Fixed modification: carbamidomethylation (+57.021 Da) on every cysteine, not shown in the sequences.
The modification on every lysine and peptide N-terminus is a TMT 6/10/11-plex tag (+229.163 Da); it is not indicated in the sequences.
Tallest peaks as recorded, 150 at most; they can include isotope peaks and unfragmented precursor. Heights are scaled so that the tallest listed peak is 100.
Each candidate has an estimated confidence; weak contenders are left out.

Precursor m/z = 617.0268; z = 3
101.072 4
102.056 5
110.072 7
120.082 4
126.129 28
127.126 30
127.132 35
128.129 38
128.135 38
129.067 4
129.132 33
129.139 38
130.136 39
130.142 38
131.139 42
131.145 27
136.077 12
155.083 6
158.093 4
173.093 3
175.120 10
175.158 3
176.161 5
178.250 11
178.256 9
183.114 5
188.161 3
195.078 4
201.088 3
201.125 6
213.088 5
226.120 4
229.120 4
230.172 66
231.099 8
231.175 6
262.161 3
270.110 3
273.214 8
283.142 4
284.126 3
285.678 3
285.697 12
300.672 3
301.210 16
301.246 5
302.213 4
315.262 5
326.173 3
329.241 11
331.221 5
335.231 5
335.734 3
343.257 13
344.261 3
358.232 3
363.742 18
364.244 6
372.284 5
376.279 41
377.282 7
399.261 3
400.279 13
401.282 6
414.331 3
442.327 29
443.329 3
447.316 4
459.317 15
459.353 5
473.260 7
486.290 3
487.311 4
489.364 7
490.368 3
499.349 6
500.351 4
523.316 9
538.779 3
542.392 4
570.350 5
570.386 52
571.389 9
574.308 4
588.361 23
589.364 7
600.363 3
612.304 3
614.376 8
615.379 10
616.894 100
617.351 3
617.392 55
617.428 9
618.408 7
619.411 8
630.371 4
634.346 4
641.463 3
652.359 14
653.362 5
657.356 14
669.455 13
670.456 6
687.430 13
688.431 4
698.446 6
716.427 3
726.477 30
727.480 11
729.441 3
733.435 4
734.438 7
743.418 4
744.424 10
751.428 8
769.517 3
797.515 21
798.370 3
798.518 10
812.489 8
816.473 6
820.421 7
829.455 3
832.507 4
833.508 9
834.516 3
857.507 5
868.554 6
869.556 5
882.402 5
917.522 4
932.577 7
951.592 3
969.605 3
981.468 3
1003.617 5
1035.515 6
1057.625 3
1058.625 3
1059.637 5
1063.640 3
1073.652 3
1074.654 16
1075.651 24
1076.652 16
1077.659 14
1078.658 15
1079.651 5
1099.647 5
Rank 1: VIQVGAATEVEM[+15.9949]K
ID confidence: near certain
Mods: oxidation on M12 | Calculated mass: 1848.0432 Da | Mass error: +8.3 ppm | Protein match: Chaperonin GroEL (groEL, B8FNT7) | Protein positions: 376-388 | Organism: Desulfitobacterium hafniense | Residues whose order the peaks leave open: none
Interpreted peaks: y1 (376.279), y2 (523.316), y2^2 (262.161), y3 (652.359), y4 (751.428), b1 (329.241), b2 (442.327), b3 (570.386), b4 (669.455), b5 (726.477), b6 (797.515), b7 (868.554), b8 (969.605), y2-CH4SO (459.317), y3-CH4SO (588.361), y3-H2O (634.346), y4-CH4SO (687.430), y5-CH4SO (816.473), y6-CH4SO (917.522), b8-H2O (951.592), a1 (301.246), a2 (414.331), a3 (542.392), a4 (641.463), a6 (769.517), immonium Q (101.072), immonium E (102.056), cleaved tag (230.172), tag reporter (126.129), tag reporter (127.126), tag reporter (127.132), tag reporter (128.129), tag reporter (128.135), tag reporter (129.132), tag reporter (129.139), tag reporter (130.136), tag reporter (130.142), tag reporter (131.139), tag reporter (131.145), cleaved tag+i (231.175), y1+i (377.282), b2+i (443.329), b3+i (571.389), y3-CH4SO+i (589.364), y3+i (653.362), b4+i (670.456), y4-CH4SO+i (688.431), b5+i (727.480), b6+i (798.518), b7+i (869.556)

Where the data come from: Species: Desulfitobacterium hafniense DCB-2. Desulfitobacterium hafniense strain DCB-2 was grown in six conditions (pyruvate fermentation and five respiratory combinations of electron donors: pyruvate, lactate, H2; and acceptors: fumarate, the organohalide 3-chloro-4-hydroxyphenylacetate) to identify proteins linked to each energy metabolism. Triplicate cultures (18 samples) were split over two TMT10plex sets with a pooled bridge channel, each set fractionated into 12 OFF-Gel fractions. For digestion, trypsin was used. Fragment spectra were generated by HCD and measured on Orbitrap Fusion Lumos.